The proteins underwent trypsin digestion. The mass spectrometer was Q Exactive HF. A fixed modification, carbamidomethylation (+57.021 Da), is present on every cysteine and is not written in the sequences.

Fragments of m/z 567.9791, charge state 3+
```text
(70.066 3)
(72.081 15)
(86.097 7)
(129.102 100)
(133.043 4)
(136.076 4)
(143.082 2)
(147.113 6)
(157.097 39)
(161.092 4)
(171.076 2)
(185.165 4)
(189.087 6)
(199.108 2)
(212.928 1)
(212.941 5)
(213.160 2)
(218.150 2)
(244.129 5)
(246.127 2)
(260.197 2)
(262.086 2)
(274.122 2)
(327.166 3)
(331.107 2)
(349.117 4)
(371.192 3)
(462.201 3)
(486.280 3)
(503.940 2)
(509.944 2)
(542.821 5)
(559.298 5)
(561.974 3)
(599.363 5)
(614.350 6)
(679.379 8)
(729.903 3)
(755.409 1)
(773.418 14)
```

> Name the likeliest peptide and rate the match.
{"GVSTCILGATKPEQIK": "firm, 99%"}

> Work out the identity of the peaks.
129.102 -> a2 | 157.097 -> b2 | 72.081 -> imm V | 773.418 -> y14^2 | 679.379 -> y12^2 | 86.097 -> imm L/I | 614.350 -> y5 | 147.113 -> y1 | 189.087 -> int(ST) | 542.821 -> y10^2 | 244.129 -> b3 | 599.363 -> y11^2 | 161.092 -> int(ST-CO) | 133.043 -> imm C(cam) | 349.117 -> int(STC) | 462.201 -> int(STCI) | 486.280 -> y9^2 | 729.903 -> y13^2 | 70.066 -> imm P | 561.974 -> precursor-H2O^3 | 371.192 -> int(EQI) | 327.166 -> b4-H2O | 246.127 -> int(CI-CO) | 274.122 -> int(CI) | 171.076 -> int(ST-H2O) | 331.107 -> int(STC-H2O) | 262.086 -> int(TC) | 260.197 -> y2

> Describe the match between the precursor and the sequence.
Theoretical m/z 567.9783; mass error +1.4 ppm.